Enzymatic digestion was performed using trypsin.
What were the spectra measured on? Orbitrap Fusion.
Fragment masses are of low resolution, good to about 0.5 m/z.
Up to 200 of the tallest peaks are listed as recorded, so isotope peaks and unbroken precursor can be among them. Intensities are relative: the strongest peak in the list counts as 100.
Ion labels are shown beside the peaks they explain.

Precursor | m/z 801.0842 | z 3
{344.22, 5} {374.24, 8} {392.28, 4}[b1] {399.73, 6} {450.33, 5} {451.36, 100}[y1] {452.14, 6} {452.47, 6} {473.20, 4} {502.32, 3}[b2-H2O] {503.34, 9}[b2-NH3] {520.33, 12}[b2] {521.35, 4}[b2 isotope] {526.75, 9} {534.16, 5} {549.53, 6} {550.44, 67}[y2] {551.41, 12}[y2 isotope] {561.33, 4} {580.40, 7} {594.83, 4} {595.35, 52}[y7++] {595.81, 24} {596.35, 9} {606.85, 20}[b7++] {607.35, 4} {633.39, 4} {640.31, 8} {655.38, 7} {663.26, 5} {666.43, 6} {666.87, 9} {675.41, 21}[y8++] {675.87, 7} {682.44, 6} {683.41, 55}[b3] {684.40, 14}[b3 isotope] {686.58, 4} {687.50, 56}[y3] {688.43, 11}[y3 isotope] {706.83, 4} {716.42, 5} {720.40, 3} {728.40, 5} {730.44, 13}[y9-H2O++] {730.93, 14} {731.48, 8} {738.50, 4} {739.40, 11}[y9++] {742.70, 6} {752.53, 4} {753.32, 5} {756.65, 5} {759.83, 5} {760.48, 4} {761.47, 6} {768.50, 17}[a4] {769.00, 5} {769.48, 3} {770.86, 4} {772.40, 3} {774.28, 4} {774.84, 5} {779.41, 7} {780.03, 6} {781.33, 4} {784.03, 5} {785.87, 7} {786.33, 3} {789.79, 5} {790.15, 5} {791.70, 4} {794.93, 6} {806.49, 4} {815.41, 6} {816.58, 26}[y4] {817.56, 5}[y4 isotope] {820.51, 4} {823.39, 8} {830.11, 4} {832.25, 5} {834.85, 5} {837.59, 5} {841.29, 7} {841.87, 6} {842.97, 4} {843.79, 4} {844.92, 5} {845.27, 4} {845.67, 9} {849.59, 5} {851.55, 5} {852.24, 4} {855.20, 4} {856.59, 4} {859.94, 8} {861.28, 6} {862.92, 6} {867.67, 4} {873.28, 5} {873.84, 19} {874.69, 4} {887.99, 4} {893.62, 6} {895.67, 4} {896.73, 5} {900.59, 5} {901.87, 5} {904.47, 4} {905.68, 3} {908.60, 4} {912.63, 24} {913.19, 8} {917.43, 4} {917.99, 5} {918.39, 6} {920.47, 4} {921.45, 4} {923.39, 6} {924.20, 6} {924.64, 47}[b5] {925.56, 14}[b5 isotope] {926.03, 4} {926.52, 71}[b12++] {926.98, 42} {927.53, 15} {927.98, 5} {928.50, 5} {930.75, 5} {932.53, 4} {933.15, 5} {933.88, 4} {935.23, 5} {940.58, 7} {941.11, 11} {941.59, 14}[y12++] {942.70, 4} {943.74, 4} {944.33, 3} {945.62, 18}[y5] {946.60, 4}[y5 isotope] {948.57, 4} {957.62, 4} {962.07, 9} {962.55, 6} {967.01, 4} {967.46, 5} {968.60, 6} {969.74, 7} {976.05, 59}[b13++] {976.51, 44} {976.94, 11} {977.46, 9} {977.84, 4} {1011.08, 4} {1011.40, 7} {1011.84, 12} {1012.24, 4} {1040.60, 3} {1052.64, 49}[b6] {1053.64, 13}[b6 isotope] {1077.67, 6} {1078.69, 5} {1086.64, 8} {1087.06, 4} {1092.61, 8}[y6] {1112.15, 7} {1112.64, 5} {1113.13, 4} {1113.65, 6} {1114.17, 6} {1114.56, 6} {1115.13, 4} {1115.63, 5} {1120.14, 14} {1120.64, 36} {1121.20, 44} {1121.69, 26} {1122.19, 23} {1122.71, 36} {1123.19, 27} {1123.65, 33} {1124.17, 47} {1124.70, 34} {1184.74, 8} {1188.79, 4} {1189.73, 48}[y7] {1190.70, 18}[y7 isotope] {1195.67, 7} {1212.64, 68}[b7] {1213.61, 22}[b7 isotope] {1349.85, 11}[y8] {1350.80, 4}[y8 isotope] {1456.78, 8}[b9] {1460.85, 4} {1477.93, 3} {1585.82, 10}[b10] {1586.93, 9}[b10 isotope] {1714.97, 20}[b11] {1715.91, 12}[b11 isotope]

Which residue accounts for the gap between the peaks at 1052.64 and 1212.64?
Subtraction gives 160.00, which matches the residue mass of cysteine (C) with carbamidomethylation (160.03).

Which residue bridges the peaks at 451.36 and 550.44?
The gap comes to 99.08. The residue that fits is valine (V), residue mass 99.07.

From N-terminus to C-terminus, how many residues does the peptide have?
Number of residues: 14.

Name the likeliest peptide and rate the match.
[+304.2071]-SQYLQQC[+57.0215]PFEEHVK[+304.2071]
Reliability: almost certain